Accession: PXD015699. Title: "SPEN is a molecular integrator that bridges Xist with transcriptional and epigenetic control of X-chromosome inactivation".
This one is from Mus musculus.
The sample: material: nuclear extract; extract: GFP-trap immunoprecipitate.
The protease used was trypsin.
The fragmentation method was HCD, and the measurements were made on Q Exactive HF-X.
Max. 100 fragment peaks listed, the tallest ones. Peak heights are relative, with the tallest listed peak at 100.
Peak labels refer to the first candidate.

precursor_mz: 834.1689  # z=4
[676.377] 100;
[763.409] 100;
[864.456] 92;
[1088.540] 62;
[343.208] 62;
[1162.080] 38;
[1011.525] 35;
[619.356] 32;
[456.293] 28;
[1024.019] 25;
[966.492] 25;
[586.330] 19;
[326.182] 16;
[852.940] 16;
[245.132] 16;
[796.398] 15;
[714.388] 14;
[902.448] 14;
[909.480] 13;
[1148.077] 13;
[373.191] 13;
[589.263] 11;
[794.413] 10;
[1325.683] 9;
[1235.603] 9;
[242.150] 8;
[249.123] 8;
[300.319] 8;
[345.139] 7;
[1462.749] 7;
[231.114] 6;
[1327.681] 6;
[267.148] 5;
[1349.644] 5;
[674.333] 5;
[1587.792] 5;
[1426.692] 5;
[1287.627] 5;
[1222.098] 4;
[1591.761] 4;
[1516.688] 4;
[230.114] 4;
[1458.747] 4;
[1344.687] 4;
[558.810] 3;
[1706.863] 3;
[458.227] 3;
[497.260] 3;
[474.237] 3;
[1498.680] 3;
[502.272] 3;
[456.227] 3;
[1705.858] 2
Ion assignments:
* 343.208 = y3 +PAR
* 456.293 = y4 +I
* 619.356 = y5 +Y
* 676.377 = y6 +G
* 763.409 = y7 +S
* 864.456 = y8 +T
* 1011.525 = y9 +F
* 1287.627 = y11 +EF
* 1516.688 = y13 +ND
* 245.132 = b2 +ML
* 373.191 = b3 +Q
* 474.237 = b4 +T
* 589.263 = b5 +D
* 1325.683 = b12
* 1462.749 = b13 +H
* 796.398 = b14++ +E
* 852.940 = b15++ +L
* 909.480 = b16++ +L
* 966.492 = b17++ +N
* 1024.019 = b18++ +D
* 1088.540 = b19++ +E
* 1162.080 = b20++ +F
* 1235.603 = b21++ +F
* 326.182 = y3-NH3
* 497.260 = y9-H2O++
* 1498.680 = y13-H2O
* 456.227 = b4-H2O
* 1349.644 = b24-NH3++
* 230.114 = internal-QT
* 231.114 = internal-FT-H2O
* 242.150 = internal-LQ
* 249.123 = internal-FT
* 345.139 = internal-QTD
* 458.227 = internal-LQTD
Plausible peptides:
* MLQTDPTARPTIHELLNDEFFTSGYIPAR: 99%
Mods: none; Elemental formula: C149H229N39O46S; Calculated monoisotopic mass: 3332.6500 Da; Bonds covered: 19 of 28; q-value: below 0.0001; Source protein: Serine/threonine-protein kinase PLK1 (Plk1, Q07832); Location: 285-313; Protein's organism: Mus musculus